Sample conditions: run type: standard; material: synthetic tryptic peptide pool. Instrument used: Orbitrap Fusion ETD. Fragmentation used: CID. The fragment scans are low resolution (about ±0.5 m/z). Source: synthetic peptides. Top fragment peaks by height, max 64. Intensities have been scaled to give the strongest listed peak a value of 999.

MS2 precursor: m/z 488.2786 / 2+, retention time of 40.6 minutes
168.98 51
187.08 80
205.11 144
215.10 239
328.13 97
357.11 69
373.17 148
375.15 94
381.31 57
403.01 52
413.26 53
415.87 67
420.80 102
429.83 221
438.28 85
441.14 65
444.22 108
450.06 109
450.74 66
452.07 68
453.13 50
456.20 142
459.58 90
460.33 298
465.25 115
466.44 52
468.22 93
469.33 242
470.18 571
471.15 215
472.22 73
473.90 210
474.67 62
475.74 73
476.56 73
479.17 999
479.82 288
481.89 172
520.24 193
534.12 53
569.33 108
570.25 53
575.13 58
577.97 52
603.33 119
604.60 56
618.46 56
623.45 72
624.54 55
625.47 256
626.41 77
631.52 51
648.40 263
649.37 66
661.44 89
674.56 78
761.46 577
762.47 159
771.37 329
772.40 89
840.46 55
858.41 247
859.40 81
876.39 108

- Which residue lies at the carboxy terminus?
  Valine, i.e. V.

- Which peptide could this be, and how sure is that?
  VDLKFPASV
Confidence: 0.99

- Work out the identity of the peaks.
  a2+ or y2-H2O+: 187.08
y2+: 205.11
b2+: 215.10
b3+: 328.13
y4+: 373.17
y7++: 381.31
b8++ or y8-H2O++: 429.83
b4-H2O+: 438.28
b4+: 456.20
precursor-H2O++: 479.17
y5+: 520.24
b5+: 603.33
y6+: 648.40
y6+ isotope: 649.37
y7+: 761.46
y7+ isotope: 762.47
b7+: 771.37
b7+ isotope: 772.40
b8-H2O+: 840.46
b8+: 858.41
y8+: 876.39